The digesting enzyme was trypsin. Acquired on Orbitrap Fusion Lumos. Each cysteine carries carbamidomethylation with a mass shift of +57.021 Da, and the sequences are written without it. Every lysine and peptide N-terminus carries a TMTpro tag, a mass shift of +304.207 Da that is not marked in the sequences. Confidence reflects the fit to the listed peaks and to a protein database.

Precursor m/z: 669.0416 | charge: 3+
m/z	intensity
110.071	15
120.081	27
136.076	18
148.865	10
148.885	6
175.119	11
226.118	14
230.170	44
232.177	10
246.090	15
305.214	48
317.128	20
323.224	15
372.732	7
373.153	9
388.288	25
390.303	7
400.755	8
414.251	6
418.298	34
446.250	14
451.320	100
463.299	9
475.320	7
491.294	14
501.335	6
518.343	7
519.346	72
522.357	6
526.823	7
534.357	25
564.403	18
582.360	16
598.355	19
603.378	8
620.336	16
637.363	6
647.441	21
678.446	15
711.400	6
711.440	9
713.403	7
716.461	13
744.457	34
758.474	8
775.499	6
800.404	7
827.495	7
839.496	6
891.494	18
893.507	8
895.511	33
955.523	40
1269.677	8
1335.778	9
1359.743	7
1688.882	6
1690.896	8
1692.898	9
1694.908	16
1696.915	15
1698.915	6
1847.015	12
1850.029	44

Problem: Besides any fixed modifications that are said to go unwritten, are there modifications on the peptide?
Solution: Yes, list oxidation on M5 and oxidation on M10.

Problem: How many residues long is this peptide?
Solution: Its length is 11 residues.

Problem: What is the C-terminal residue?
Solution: Lysine (K)

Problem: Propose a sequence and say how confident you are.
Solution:
  LTPQM[Oxidation]FQQLM[Oxidation]K	confident

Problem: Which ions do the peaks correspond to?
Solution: 451.320 = y1 | 519.346 = b2 | 305.214 = intact tag | 744.457 = b4 | 418.298 = b1 | 120.081 = imm(F) | 534.357 = y2-CH4SO | 647.441 = y3-CH4SO | 598.355 = y2 | 891.494 = b5 | 716.461 = a4 | 373.153 = internal PQM[Oxidation] | 711.440 = y3 | 390.303 = a1 | 827.495 = b5-CH4SO | 839.496 = y4 | 501.335 = b2-H2O | 775.499 = y4-CH4SO

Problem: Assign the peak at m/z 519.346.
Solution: Peak at m/z 519.346, assigned b2: the first 2 residues (LT), charge 1+.